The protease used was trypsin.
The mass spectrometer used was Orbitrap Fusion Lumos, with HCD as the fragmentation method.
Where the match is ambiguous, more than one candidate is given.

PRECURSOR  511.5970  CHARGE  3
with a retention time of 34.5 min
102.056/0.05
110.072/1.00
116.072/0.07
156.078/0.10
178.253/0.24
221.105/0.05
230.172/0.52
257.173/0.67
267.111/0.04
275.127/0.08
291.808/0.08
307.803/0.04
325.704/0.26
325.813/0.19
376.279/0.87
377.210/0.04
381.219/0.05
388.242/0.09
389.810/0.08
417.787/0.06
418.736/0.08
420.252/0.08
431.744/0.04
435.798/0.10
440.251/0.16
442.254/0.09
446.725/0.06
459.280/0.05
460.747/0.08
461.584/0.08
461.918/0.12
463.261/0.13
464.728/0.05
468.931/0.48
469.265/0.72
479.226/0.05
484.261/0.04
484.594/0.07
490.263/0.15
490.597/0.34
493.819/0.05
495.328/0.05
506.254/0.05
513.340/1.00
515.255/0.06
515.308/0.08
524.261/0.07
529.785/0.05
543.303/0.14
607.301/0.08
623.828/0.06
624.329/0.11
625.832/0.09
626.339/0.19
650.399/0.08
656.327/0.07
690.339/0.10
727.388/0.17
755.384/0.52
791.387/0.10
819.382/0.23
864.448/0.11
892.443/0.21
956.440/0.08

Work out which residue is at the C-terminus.
K = lysine.

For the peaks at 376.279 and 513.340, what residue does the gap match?
Here the gap is 137.061, a match for histidine (H) with its residue mass of 137.059.

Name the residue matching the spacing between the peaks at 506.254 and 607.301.
The step is 101.047; threonine (T) has residue mass 101.048 and matches it.

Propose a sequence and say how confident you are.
{"[TMT6plex]-M[Oxidation]ETM[Oxidation]EHHK[TMT6plex]": "confident"}

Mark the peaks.
102.056 E immonium, 110.072 H immonium, 230.172 cleaved tag, 257.173 y2++, 325.704 y3++, 376.279 y1, 377.210 b1, 381.219 y4-H2O++, 442.254 b2-CH4SO, 490.263 precursor-CH4SO+++, 495.328 y2-H2O, 506.254 b2, 513.340 y2, 543.303 b3-CH4SO, 607.301 b3, 650.399 y3, 690.339 b4-CH4SO, 819.382 b5-CH4SO, 956.440 b6-CH4SO